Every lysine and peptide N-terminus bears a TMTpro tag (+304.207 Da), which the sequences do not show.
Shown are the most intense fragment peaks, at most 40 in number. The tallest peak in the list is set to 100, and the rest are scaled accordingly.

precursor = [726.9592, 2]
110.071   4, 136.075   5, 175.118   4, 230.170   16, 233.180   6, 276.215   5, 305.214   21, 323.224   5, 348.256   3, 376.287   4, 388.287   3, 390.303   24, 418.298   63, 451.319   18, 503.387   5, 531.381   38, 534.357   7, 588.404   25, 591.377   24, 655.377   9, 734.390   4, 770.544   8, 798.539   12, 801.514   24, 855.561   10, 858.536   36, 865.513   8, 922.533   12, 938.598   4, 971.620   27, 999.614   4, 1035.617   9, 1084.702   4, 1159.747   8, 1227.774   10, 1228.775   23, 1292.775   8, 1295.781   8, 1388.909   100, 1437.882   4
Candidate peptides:
- LLGPLGM(ox)K | 99%
Theoretical neutral mass: 1451.9031 Da
Intensity explained: 63%
Bonds covered: 6 of 7
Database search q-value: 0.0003
Residues the ladder does not order: P4-L5
Assigned peaks: y1 451.319 | y3 655.377 | y5 865.513 | y6 922.533 | y7 1035.617 | b1 418.298 | b2 531.381 | b3 588.404 | b5 798.539 | b6 855.561 | y2-CH4SO 534.357 | y3-CH4SO 591.377 | y5-CH4SO 801.514 | y6-CH4SO 858.536 | y7-CH4SO 971.620 | b7-CH4SO 938.598 | a1 390.303 | a2 503.387 | a5 770.544 | whole tag 305.214

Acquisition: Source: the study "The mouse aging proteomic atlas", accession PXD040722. The sample was sourced from Mus musculus. Tissue pulverised in liquid nitrogen; whole-tissue lysate in Laemmli buffer or low-soluble fraction after SDS/water washes; S-Trap trypsin digestion, TMT16plex labelling, high-pH RP fractionation; nano-LC C18 on Orbitrap Fusion Lumos, positive DDA. Conditions of this sample: strain: C57BL/6J; genotype: wild type; mixed in run: ages 6, 15, 24 and 30 months. The digesting enzyme was trypsin. Data acquired on Orbitrap Fusion Lumos.